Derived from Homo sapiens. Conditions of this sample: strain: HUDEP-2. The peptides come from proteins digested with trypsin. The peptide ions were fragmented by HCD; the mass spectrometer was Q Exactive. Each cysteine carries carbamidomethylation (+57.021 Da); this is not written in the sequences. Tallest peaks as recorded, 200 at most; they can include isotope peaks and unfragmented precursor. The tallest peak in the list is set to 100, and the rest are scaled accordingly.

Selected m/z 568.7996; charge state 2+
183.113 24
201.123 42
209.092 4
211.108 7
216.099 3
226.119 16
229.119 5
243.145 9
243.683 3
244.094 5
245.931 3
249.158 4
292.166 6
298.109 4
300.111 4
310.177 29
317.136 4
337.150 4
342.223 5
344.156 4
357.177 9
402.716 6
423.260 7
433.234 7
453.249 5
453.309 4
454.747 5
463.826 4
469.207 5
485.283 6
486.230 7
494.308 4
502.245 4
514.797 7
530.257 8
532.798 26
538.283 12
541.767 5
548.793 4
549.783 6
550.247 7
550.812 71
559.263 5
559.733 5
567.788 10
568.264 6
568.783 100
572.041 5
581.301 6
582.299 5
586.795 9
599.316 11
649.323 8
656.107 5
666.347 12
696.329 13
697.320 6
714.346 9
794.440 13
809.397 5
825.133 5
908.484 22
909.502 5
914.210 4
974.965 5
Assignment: EVNKQDIYK
Confidence: high
Modified residues: none
Calculated mass: 1135.5873 Da
Explained intensity: 34%
Backbone bonds with an ion: 6 of 8
Protein: SCY1-like protein 2 (SCYL2, Q6P3W7)
Observed mass: 1135.585 Da
Specificity: one end was not made by the enzyme
Marked peaks: 201.123 [a2], 211.108 [b2-H2O], 229.119 [b2], 292.166 [y2-H2O], 310.177 [y2], 357.177 [internal QDI], 423.260 [y3], 453.249 [b4-H2O], 454.747 [y7(2+)], 486.230 [internal NKQD], 538.283 [y4], 581.301 [b5-H2O], 599.316 [b5], 649.323 [y5-NH3], 666.347 [y5], 696.329 [b6-H2O], 697.320 [b6-NH3], 714.346 [b6], 794.440 [y6], 908.484 [y7]